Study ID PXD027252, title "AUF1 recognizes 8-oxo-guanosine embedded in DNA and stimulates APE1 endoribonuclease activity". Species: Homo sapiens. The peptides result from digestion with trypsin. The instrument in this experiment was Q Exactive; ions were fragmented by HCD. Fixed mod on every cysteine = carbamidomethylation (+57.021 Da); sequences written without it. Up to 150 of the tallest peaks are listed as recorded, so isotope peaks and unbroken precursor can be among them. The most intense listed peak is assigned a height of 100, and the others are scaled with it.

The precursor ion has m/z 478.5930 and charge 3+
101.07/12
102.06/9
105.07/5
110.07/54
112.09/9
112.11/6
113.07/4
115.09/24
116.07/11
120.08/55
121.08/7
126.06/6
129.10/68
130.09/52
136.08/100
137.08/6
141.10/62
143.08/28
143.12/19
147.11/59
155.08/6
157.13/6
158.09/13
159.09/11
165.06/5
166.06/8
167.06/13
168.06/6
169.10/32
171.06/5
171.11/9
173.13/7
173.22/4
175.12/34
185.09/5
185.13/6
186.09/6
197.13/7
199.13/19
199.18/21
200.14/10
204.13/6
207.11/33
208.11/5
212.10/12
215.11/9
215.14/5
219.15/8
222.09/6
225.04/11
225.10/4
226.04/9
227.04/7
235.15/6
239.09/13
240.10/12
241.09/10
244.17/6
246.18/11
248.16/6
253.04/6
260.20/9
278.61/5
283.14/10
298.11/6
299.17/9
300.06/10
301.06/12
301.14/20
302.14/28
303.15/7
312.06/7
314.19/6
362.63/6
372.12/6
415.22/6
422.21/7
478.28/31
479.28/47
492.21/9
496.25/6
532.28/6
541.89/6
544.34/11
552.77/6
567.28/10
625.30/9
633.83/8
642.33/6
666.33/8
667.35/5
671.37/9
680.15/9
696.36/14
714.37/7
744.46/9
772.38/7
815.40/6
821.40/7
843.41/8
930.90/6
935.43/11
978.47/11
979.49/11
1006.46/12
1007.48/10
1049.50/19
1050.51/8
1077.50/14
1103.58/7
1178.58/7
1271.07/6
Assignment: KEIDDLETMLVK
Probability correct: 0.90
Elemental formula: C62H108N14O22S
Precursor error: +6.2 ppm
Share of listed intensity explained: 17%
Order taken from the database: K1-D5, T8-L10
Assigned peaks:
147.11 y1
246.18 y2
301.14 b5(2+)
714.37 b6
843.41 b7
422.21 b7(2+)
129.10 y1-H2O
130.09 y1-NH3
696.36 b6-H2O
102.06 imm E